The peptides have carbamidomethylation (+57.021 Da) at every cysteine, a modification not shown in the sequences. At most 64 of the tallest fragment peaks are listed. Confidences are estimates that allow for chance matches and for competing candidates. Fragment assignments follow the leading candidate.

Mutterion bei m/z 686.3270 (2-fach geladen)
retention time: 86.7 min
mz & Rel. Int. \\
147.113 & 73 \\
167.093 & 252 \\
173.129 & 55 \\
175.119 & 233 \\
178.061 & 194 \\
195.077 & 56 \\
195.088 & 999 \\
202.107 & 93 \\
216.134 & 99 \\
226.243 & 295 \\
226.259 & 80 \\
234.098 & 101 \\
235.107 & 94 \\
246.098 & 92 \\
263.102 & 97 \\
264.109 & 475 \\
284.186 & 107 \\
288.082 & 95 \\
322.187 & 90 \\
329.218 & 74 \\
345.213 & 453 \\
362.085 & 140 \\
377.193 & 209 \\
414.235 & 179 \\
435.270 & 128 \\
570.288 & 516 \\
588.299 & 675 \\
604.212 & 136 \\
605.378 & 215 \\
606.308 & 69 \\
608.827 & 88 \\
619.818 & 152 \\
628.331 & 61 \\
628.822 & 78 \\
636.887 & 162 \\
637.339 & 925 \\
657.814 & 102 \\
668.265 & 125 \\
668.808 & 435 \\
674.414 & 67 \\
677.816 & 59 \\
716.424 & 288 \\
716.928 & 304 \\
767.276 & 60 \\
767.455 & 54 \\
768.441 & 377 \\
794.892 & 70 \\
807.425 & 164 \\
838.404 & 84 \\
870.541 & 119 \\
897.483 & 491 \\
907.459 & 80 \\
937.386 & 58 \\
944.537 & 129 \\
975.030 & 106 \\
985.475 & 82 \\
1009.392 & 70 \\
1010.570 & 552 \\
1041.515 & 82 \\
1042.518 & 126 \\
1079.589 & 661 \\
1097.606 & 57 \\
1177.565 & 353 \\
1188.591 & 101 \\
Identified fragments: 175.119 is y(1) +R | 322.187 is y(2) +F | 435.270 is y(3) +L | 605.378 is y(5) +GI | 768.441 is y(6) +Y | 897.483 is y(7) +E | 1010.570 is y(8) +I | 1177.565 is y(9) +S[+79.9663] | 657.814 is y(10)++ +H | 195.088 is b(2) +GH | 362.085 is b(3) +S[+79.9663] | 604.212 is b(5) +IE | 767.276 is b(6) +Y | 937.386 is b(8) +GI | 1079.589 is y(9)-H3PO4 | 608.827 is y(10)-H3PO4++ | 264.109 is b(3)-H3PO4 | 377.193 is b(4)-H3PO4 | 167.093 is a(2) | 637.339 is precursor-H3PO4++ | 677.816 is precursor-NH3++
Suggested sequence: GHS[+79.9663]IEYGILFR
Confidence: firm, 99%
Modifications: phosphorylation on S3
Chemical formula: C60H91N16O19P
Precursor error: +0.8 ppm
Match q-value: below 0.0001
Measured neutral mass: 1370.639 Da
Stretches of unproven order: G7-I8

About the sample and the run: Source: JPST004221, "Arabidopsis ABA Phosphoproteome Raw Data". The sample was prepared from Arabidopsis thaliana. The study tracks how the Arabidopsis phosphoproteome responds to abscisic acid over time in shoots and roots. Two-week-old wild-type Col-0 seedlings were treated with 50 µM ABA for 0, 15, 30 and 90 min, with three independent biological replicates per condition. Recorded for this sample: strain: Col-0; genotype: wild type; material: root; treatment: abscisic acid (ABA); dose: 50 µM; time: 0 min; extract: phosphopeptide enrichment (HAMMOC). Protein digestion was performed with trypsin. The peptide ions were fragmented by HCD; the mass spectrometer was Q Exactive.